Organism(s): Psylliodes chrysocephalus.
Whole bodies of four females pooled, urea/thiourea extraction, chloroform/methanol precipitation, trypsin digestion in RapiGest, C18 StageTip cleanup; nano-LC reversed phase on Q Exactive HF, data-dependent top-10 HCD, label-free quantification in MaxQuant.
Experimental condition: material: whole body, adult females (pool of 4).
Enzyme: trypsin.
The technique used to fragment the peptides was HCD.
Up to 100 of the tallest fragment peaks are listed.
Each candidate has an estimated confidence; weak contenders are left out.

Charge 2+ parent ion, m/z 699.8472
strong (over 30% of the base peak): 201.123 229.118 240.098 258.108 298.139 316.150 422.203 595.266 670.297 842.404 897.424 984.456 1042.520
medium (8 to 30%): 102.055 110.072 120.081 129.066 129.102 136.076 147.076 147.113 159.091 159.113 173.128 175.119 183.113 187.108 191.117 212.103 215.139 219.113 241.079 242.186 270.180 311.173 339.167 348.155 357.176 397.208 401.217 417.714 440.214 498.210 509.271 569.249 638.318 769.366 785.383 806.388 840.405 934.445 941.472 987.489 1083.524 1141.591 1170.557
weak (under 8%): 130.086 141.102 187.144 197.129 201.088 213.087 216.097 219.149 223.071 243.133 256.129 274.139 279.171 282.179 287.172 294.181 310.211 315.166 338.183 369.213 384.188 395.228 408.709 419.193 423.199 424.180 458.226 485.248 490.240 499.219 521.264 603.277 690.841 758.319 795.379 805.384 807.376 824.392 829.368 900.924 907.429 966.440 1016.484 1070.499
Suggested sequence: EQVTVGFENTFK
Estimated confidence: almost certain, 99%
Runners-up: n/a
Modifications: none | Chemical formula: C63H95N15O21 | Theoretical neutral mass: 1397.6827 Da | Precursor error: -2.0 ppm | Matched intensity: 30% | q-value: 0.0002 | Observed mass: 1397.680 Da | Residues the ladder does not order: E1-Q2
Explained peaks: 842.404 [y7], 240.098 [b2-H2O], 258.108 [b2], 1042.520 [y9], 941.472 [y8], 129.102 [y1-H2O], 440.214 [b4-H2O], 1141.591 [y10], 120.081 [imm. F], 339.167 [b3-H2O], 509.271 [y4], 357.176 [b3], 241.079 [b2-NH3], 147.113 [y1], 785.383 [y6], 102.055 [a1], 638.318 [y5], 294.181 [y2], 384.188 [y6-H2O^2], 690.841 [p-H2O^2], 395.228 [y3], 130.086 [y1-NH3], 824.392 [y7-H2O], 458.226 [b4]
Likely also present: DLSVSGAVTAC(+57.02)YR (2+), giving 175.119 [y1], 229.118 [b2], 316.150 [b3], 338.183 [y2], 498.210 [y3], 569.249 [y4], 670.297 [y5], 769.366 [y6], 840.405 [y7], 897.424 [y8], 984.456 [y9], 1083.524 [y10], 1170.557 [y11]